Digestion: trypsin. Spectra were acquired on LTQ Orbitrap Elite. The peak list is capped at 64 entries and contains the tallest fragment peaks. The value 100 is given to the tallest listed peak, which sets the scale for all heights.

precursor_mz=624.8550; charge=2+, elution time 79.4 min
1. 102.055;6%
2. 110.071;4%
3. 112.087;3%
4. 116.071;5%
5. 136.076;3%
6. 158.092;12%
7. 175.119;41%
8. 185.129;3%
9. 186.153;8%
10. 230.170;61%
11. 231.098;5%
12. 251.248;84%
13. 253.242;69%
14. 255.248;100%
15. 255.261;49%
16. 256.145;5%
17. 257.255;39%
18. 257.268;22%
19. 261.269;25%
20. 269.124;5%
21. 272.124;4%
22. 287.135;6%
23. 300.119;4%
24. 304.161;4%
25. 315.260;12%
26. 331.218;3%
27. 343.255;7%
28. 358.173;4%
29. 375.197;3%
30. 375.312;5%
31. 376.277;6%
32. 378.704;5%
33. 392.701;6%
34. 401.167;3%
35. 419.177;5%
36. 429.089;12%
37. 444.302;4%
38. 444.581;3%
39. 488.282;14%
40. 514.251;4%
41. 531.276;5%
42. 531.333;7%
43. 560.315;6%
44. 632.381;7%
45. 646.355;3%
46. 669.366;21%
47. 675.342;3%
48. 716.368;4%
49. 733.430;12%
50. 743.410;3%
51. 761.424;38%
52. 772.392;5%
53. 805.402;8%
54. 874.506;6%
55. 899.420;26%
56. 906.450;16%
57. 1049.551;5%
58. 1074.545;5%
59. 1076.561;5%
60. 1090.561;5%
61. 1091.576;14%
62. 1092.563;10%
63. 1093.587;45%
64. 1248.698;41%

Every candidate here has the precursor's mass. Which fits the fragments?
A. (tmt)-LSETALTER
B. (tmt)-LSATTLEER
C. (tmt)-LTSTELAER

Answer: C
Ion types: b and y; matched: 4 for A, 4 for B and 12 for C.

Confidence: confident
Annotated peaks: y1 175.119 | y2 304.161 | y3 375.197 | y4 488.282 | y7 805.402 | y8 906.450 | b1 343.255 | b2 444.302 | b3 531.333 | b4 632.381 | b5 761.424 | b6 874.506 | y1-NH3 158.092 | y2-NH3 287.135 | y3-NH3 358.173 | b5-H2O 743.410 | a1 315.260 | a5 733.430 | parent 1248.698 | int TSTE 419.177 | immonium E 102.055 | immonium R-NH3 112.087 | intact tag 230.170